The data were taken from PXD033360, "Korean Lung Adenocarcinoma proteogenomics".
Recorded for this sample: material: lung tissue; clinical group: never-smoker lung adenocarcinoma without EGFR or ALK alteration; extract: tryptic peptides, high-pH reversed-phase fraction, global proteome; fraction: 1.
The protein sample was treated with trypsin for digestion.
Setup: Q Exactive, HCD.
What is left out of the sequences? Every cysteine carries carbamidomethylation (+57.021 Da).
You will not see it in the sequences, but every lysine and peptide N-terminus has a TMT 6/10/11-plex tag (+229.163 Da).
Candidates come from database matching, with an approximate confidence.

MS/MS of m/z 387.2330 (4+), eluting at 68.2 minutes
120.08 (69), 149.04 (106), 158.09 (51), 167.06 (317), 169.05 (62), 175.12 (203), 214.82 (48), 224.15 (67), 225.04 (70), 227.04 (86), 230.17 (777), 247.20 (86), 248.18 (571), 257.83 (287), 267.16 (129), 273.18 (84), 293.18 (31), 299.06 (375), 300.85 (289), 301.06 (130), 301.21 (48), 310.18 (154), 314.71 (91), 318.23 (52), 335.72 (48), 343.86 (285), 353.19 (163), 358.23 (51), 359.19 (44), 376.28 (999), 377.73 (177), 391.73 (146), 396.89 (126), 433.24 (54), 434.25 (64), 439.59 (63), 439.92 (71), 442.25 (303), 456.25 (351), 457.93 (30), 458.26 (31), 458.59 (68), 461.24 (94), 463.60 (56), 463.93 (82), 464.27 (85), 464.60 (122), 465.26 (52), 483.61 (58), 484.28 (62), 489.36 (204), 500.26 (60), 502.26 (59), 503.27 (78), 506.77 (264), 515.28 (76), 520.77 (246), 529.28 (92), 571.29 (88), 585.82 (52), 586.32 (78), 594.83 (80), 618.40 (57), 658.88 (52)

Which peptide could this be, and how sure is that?
1) QRREEELK: 0.98

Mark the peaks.
376.28	y1+
489.36	y2+
618.40	y3+
358.23	b1+
335.72	b3++
224.15	b3+++
267.16	b4+++
310.18	b5+++
529.28	b6++
353.19	b6+++
585.82	b7++
391.73	b4-NH3++
456.25	b5-NH3++
520.77	b6-NH3++
442.25	internal RRE
571.29	internal RREE
230.17	intact tag

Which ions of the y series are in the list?
y1, y2 and y3.